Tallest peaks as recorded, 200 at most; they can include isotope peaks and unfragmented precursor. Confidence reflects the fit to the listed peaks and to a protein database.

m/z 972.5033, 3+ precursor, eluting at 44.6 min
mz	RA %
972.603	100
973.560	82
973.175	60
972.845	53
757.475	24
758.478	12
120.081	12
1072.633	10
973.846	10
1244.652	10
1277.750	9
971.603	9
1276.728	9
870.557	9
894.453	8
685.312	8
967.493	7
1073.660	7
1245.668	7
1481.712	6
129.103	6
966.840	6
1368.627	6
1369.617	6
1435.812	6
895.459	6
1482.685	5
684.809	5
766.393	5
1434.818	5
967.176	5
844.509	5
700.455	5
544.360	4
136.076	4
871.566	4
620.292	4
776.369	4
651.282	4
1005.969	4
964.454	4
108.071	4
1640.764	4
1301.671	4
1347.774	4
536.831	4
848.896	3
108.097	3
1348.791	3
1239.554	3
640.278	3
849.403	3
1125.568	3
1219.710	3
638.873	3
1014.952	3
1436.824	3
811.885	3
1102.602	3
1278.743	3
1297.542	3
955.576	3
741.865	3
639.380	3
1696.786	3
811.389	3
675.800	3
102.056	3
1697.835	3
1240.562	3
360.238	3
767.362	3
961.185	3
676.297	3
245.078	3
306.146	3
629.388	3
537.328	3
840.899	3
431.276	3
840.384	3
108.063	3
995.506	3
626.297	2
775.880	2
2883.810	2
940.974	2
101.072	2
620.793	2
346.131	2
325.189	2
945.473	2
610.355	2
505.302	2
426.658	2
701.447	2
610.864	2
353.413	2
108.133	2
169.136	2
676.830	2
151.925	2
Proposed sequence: unassigned
Precursor neutral mass: 2914.488 Da

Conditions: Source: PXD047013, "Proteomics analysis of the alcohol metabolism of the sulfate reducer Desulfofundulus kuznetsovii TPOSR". Material from Desulfofundulus sp. TPOSR was analysed. Recorded for this sample: strain: TPOSR (DSM 110707); genome: GCF_011393055.1; material: cells; treatment: lactate (20 mM) as electron donor; time: mid-exponential phase. Peptides were generated by digestion with trypsin. Instrument and fragmentation method: Orbitrap Exploris 480, HCD.